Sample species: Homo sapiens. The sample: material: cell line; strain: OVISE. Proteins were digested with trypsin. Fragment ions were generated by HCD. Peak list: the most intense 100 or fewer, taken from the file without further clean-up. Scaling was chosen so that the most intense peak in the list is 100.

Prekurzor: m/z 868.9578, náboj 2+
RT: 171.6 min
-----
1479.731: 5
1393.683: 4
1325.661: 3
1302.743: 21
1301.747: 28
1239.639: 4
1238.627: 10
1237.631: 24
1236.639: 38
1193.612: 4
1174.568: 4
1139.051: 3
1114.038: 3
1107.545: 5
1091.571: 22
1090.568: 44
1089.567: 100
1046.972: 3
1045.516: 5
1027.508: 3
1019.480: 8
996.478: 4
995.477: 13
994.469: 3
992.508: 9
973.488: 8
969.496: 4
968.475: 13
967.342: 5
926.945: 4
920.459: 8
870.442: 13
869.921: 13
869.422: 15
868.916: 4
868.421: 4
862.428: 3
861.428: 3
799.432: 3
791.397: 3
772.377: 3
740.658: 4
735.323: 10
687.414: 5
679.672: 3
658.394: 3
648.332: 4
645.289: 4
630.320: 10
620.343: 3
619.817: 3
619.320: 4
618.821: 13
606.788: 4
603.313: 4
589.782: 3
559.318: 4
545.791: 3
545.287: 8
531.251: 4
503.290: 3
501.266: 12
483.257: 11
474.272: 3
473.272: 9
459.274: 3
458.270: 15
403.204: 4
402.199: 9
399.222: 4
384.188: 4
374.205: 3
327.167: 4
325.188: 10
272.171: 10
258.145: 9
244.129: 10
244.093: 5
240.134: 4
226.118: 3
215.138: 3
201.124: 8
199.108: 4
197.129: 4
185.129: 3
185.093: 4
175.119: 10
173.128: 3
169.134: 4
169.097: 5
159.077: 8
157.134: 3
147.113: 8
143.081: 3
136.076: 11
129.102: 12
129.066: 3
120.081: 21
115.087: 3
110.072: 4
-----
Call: TGVSGVFPGNYVTPVSR
Reliability: 99%
Modified residues: none
Molecular formula: C78H121N21O24
Calculated monoisotopic mass: 1735.8893 Da
Mass error: +6.7 ppm
Share of listed intensity explained: 54%
Bond coverage: 10 of 16
Organism: Homo sapiens
Observed mass: 1735.901 Da
Order not shown by the fragments: T1-G2, S4-G5, G9-Y11, P14-S16
Peaks accounted for: immonium F = 120.08, immonium Y = 136.08, b2 = 159.08, internal PV-CO = 169.13, internal VT-CO = 173.13, y1 = 175.12, internal PV = 197.13, internal TP = 199.11, internal VT = 201.12, internal GVS-H2O = 226.12, b3-H2O = 240.13, internal GVS = 244.13, b3 = 258.15, b4-H2O = 327.17, a5 = 374.21, b5-H2O = 384.19, b5 = 402.20, b5 13C = 403.20, y4 = 458.27, y4 13C = 459.27, a6 = 473.27, a6 13C = 474.27, b6-H2O = 483.26, b6 = 501.27, y10^2 = 545.29, y10^2 13C = 545.79, y5 = 559.32, y11^2 = 618.82, y11^2 13C = 619.32, y11^2 13C2 = 619.82, a7 = 620.34, b7-H2O = 630.32, b7 = 648.33, y6 = 658.39, y9 = 992.51, y10 = 1089.57, y10 13C = 1090.57, y10 13C2 = 1091.57, y11 = 1236.64, y14 = 1479.73